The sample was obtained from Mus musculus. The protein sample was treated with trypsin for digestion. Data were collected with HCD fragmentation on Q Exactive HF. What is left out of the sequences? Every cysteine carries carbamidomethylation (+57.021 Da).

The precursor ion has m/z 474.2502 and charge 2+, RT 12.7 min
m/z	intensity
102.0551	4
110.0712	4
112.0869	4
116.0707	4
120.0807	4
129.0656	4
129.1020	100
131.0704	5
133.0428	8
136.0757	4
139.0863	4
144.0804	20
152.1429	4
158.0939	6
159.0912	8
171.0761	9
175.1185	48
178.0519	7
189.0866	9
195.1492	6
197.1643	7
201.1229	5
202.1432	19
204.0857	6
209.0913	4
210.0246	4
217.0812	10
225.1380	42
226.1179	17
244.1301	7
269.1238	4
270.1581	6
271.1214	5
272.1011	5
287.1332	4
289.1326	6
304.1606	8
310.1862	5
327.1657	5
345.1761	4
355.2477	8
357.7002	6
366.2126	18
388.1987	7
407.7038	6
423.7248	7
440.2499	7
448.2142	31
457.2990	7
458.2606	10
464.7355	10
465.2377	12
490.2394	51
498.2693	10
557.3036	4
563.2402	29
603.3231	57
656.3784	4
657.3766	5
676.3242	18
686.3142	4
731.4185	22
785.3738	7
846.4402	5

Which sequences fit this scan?
* TDKLWER 99%

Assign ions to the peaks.
y1 (175.1185), y2 (304.1606), y3 (490.2394), y4 (603.3231), y5 (731.4185), y5²⁺ (366.2126), y6 (846.4402), y6²⁺ (423.7248), b2 (217.0812), b3 (345.1761), b4 (458.2606), y1-NH3 (158.0939), y2-NH3 (287.1332), y5-NH3²⁺ (357.7002), b3-H2O (327.1657), b4-H2O (440.2499), a2 (189.0866), KLWE internal (557.3036), immonium E (102.0551), immonium R-NH3 (112.0869), immonium W (159.0912)

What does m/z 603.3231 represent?
It is y4 at m/z 603.3231: the last 4 residues (LWER), charge 1+.

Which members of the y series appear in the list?
y1, y2, y3, y4, y5 and y6.

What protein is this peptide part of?
ATP-dependent RNA helicase DDX1 (Ddx1, Q91VR5), residues 452 to 458.

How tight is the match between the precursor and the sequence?
With a calculated m/z of 474.2509, the error comes to -1.5 ppm.